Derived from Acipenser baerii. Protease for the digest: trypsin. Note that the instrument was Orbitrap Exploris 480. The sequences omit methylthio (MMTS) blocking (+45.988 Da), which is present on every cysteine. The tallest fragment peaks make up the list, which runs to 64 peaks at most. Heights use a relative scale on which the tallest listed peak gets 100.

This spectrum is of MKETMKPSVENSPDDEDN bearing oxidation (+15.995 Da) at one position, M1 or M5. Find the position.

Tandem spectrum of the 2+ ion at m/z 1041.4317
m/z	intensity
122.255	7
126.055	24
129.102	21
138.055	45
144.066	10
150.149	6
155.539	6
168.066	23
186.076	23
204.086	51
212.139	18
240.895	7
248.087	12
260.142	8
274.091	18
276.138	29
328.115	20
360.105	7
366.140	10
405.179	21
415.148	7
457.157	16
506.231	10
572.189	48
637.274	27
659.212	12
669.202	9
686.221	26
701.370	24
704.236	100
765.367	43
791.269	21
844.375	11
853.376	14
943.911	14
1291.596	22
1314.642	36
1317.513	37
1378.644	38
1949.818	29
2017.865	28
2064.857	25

Ion evidence (b2 at 276.138, b3 at 405.179 and b4 at 506.231) fits M1, not M5. M(ox)KETMKPSVENSPDDEDN, modified at M1.

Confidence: secure, 99%
Fragment assignments: 248.09 (y2) | 704.24 (y6) | 791.27 (y7) | 1317.51 (y12) | 276.14 (b2) | 405.18 (b3) | 506.23 (b4) | 637.27 (b5) | 765.37 (b6) | 1291.60 (b11) | 1378.64 (b12) | 853.38 (b15++) | 1949.82 (b17) | 360.11 (y3-NH3) | 686.22 (y6-H2O) | 212.14 (b2-CH4SO) | 701.37 (b6-CH4SO) | 1314.64 (b12-CH4SO) | 844.38 (b15-H2O++) | 260.14 (int(MK)) | 328.12 (int(PDD)) | 415.15 (int(SPDD)) | 457.16 (int(PDDE)) | 572.19 (int(PDDED))